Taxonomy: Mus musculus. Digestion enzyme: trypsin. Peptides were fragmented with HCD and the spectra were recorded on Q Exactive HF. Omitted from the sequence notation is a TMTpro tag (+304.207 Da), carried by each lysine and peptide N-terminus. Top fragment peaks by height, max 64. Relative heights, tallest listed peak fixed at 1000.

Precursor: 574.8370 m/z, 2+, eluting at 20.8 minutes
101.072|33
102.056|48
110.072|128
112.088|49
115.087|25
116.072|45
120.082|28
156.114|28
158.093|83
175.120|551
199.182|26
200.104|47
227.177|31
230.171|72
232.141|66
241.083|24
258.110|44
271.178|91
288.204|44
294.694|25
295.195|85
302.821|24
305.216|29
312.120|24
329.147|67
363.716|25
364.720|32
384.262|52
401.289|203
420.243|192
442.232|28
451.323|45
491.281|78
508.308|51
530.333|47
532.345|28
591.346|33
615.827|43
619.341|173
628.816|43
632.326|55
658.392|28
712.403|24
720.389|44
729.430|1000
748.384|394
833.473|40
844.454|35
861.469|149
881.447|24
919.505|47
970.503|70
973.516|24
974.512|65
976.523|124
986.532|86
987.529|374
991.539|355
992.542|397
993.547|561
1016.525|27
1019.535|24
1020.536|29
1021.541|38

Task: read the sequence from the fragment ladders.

Precursor (2+) at m/z 574.8370: neutral mass 1147.659 Da.

y series (read from the C-terminus; start 19.018, water plus a proton):
y1 175.120: +156.102 = R
y2 288.204: +113.084 = L/I
y3 401.289: +113.085 = L/I
y4 530.333: +129.044 = E
y5 658.392: +128.059 = Q
y6 729.430: +71.038 = A
Gap from the last y ion to MH+: 419.24 = D with the terminal +304.21

b ladder, read from the N-terminal end, beginning with a proton (1.007):
b1 420.243: +419.236 = D with the terminal +304.21
b2 491.281: +71.038 = A
b3 619.341: +128.060 = Q
b4 748.384: +129.043 = E
b5 861.469: +113.085 = L/I
End of the b ladder to MH+ - H2O: 269.19 = a gap (could be L/I + R, in either order)

The matched peptide is DAQELLR, calculated mass 1147.652 Da. The mass differences alone cannot distinguish L from I.

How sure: 95%
Peak annotations: 729.430 is y6, 175.120 is y1, 748.384 is b4, 401.289 is y3, 420.243 is b1, 619.341 is b3, 861.469 is b5, 271.178 is y2-NH3, 158.093 is y1-NH3, 491.281 is b2, 329.147 is int. AQE, 384.262 is y3-NH3, 112.088 is imm(R-NH3), 102.056 is imm(E), 530.333 is y4, 200.104 is int. AQ, 258.110 is int. QE, 288.204 is y2, 720.389 is a4, 833.473 is a5, 591.346 is a3, 101.072 is imm(Q), 227.177 is int. LL, 305.216 is tag ion, 658.392 is y5, 442.232 is int. AQEL, 199.182 is int. LL-CO, 712.403 is y6-NH3